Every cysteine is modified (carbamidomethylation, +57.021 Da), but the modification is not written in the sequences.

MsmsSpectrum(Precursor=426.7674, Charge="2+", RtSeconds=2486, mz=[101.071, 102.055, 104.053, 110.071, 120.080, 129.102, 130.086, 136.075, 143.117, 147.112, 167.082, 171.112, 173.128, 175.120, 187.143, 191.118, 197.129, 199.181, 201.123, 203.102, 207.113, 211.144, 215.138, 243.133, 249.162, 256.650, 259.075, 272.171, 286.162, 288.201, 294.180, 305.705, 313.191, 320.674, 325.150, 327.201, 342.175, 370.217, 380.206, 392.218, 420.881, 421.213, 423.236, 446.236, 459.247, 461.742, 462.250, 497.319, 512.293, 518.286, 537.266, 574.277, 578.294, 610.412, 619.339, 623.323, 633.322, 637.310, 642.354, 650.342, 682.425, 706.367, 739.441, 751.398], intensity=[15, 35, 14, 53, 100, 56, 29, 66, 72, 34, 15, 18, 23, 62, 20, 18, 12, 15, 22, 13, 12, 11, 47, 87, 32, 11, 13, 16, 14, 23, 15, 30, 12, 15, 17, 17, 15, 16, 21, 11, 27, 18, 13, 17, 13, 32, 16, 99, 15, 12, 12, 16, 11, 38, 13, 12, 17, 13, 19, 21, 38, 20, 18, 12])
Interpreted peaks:
| m/z | ion |
|---|---|
| 497.319 | y4 |
| 243.133 | b2 |
| 175.120 | y1 |
| 215.138 | a2 |
| 102.055 | E immonium |
| 249.162 | y4^2 |
| 305.705 | y5^2 |
| 739.441 | y6 |
| 272.171 | y2 |
Putative IDs:
* LELPKPR [90%]
Chemical formula: C39H69N11O10 | Monoisotopic mass: 851.5229 Da

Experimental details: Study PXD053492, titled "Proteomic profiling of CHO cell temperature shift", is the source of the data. The sample comes from Cricetulus griseus. The sample: strain: CHO-K1 (monoclonal antibody producing); material: cells; medium: SFM-II; treatment: temperature shift to 31 °C. enzyme=trypsin. Mass spectrometer Orbitrap Eclipse, fragmentation HCD.